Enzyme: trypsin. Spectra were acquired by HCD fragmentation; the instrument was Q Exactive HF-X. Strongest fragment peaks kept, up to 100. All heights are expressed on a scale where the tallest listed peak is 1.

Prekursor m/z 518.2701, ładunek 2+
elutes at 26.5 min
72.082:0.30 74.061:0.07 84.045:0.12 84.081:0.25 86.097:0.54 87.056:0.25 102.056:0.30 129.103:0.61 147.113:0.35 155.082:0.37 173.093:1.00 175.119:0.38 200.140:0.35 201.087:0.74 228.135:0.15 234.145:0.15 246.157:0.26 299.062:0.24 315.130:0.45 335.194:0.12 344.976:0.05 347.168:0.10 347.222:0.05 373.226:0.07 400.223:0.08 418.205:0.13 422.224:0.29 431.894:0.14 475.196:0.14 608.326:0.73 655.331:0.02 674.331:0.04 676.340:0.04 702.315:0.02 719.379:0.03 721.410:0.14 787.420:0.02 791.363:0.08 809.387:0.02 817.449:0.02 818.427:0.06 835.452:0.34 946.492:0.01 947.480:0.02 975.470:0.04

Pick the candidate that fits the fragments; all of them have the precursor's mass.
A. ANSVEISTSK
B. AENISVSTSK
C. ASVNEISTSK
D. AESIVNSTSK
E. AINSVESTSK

B, peptide AENISVSTSK. Matched ions (b and y): 4 for A, 9 for B, 4 for C, 6 for D and 4 for E.

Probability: 99%
Labelled peaks:
147.11	y_1 +K
234.15	y_2 +S
335.19	y_3 +T
422.22	y_4 +S
608.33	y_6 +SV
721.41	y_7 +I
835.45	y_8 +N
201.09	b_2 +AE
315.13	b_3 +N
129.10	y_1-H2O
817.45	y_8-H2O
818.43	y_8-NH3
946.49	y_9-H2O
173.09	a_2
200.14	internal NI-CO
228.14	internal NI
72.08	imm(V)
74.06	imm(T)
84.05	imm(E-H2O)
84.08	imm(K-NH3)
86.10	imm(L/I)
87.06	imm(N)
102.06	imm(E)